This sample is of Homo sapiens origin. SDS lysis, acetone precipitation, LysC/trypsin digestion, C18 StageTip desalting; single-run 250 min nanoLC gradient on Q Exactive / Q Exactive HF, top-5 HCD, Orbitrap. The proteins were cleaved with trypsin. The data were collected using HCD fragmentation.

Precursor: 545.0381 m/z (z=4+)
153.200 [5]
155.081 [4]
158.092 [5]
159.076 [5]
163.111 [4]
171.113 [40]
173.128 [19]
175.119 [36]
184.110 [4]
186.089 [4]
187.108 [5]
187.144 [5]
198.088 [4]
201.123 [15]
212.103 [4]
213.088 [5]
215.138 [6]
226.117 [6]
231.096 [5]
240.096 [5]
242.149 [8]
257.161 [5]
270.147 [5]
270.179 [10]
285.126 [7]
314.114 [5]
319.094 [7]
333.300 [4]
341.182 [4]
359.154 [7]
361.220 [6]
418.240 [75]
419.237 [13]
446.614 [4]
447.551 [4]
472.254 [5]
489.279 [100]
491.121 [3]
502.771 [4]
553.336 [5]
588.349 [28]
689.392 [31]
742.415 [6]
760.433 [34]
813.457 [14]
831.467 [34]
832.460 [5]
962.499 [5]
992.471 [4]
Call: GLVSTLQSATEQMAATVAGSVR
Posterior probability: 99%
Calculated monoisotopic mass: 2176.1158 Da; Protein: Enhancer of mRNA-decapping protein 4 (EDC4, Q6P2E9); Species: Homo sapiens; Precursor neutral mass: 2176.123 Da; Order not shown by the fragments: G1-L2, S4-Q12, S20-V21
Peak annotations:
489.28	y5
418.24	y4
171.11	b2
175.12	y1
831.47	y9
760.43	y8
689.39	y7
588.35	y6
173.13	int. TV-CO
201.12	int. TV
813.46	y9-H2O
270.18	b3
242.15	int. LQ
359.15	int. TEQ
742.42	y8-H2O
361.22	y3
215.14	int. TL
187.14	int. TL-CO
187.11	int. VS
257.16	y2-NH3
213.09	int. TE-H2O
962.50	y10
553.34	b6-H2O
231.10	int. TE
159.08	int. SA
472.25	y5-NH3
158.09	y1-NH3